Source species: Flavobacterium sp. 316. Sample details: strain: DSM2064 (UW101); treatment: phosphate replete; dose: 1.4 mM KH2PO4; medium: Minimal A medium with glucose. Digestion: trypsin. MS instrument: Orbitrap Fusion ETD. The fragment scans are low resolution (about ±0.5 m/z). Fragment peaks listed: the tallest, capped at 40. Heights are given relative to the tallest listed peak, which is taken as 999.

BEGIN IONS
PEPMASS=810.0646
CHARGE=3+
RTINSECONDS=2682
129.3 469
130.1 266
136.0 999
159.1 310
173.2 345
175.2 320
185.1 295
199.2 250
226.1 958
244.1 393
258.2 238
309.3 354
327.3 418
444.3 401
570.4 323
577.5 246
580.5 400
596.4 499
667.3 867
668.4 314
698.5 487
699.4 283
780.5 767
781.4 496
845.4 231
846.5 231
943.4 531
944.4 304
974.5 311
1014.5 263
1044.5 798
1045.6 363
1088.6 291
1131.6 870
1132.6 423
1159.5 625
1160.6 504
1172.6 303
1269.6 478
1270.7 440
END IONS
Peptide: RQWVQFENAPQTYLANYSGR (confidence 0.99)
Modified residues: none | Elemental formula: C109H158N32O32 | Monoisotopic mass: 2427.1720 Da | Bonds covered: 13 of 19 | Observed mass: 2427.172 Da
Peak annotations:
a1	129.3
imm Y	136.0
imm W	159.1
y1	175.2
b4	570.4
b9 2+	580.5
y5	596.4
y6	667.3
y6 isotope	668.4
b5	698.5
b5 isotope	699.4
y7	780.5
y7 isotope	781.4
b6	845.4
y8	943.4
y8 isotope	944.4
b7	974.5
y9	1044.5
y9 isotope	1045.6
b8	1088.6
b9	1159.5
b9 isotope	1160.6
y10	1172.6
y11	1269.6
y11 isotope	1270.7